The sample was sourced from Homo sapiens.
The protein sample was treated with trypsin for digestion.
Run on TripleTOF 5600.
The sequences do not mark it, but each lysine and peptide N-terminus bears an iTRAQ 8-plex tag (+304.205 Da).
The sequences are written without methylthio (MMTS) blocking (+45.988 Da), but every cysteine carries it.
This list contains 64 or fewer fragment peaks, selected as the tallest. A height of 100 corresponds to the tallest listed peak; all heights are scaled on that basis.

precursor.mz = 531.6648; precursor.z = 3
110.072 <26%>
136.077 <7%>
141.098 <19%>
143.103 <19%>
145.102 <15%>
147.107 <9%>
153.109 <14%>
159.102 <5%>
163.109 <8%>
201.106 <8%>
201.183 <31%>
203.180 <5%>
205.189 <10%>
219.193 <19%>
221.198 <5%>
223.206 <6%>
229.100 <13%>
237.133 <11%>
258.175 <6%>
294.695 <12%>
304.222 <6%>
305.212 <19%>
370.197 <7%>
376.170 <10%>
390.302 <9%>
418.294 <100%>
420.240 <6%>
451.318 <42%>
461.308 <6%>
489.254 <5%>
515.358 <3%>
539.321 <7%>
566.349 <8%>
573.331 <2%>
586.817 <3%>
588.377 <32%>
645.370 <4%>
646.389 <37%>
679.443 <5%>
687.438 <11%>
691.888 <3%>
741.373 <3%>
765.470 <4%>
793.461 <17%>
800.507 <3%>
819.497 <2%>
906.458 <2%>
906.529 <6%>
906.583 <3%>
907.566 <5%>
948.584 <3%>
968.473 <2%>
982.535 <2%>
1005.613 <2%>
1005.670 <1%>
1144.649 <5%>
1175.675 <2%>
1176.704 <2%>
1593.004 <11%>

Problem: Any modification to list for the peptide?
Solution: None to report.

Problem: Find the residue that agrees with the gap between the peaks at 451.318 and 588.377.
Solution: The two peaks differ by 137.059; this matches histidine (H), residue mass 137.059.

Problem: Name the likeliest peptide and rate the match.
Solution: IPMFIVHK [0.99]

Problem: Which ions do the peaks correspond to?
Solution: 110.072 imm H, 201.106 int. PM-CO, 229.100 int. PM, 237.133 int. VH, 294.695 y2(2+), 305.212 whole tag, 376.170 int. PMF, 390.302 a1, 418.294 b1, 451.318 y1, 489.254 int. PMFI, 515.358 b2, 588.377 y2, 646.389 b3, 687.438 y3, 793.461 b4, 906.529 b5, 1005.613 b6, 1175.675 y7

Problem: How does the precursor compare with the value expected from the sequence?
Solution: Taking 531.6651 as the calculated m/z, the error equals -0.5 ppm.

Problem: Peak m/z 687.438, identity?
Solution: The peak at m/z 687.438 comes from y3, that is, the last 3 residues (VHK), charge 1+.

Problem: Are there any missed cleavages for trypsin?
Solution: No, none.

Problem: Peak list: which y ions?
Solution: y1, y2, y3 and y7.